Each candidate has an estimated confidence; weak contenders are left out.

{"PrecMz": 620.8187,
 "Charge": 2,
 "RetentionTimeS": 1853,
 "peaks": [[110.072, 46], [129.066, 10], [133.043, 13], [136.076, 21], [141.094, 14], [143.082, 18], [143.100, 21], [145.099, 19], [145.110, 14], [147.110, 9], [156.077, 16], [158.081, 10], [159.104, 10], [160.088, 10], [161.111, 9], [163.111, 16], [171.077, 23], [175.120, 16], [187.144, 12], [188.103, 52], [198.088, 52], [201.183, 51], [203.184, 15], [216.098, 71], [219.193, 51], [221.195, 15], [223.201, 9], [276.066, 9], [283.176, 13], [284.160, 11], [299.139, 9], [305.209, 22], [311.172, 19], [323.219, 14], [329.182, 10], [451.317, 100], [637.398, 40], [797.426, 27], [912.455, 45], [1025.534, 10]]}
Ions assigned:
451.317	y1
216.098	b2
198.088	b2-H2O
188.103	a2
912.455	y4
637.398	y2
797.426	y3
311.172	b3-H2O
133.043	imm. C(cam)
1025.534	y5
329.182	b3
276.066	internal DC[Carbamidomethyl]
Sequence: NTIDC[Carbamidomethyl]WK[iTRAQ8plex]
Conf.: very high, 99%
Modifications: carbamidomethylation on C5 and an iTRAQ 8-plex tag on K7
Error: +0.3 ppm
Protein: ADP/ATP translocase (LVANT2, G1FEX1)
Protein positions: 255-261
Taxon: Penaeus vannamei
Neutral mass: 1239.623 Da
Order not fixed by the main ion series: N1-T2

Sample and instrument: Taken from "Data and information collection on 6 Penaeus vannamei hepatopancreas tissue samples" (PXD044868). Origin (species): Penaeus vannamei. Sample conditions: material: hepatopancreas; treatment: white spot syndrome virus infection; time: 12 h post infection. Digestion of the proteins employed trypsin. These spectra were measured on Q Exactive HF.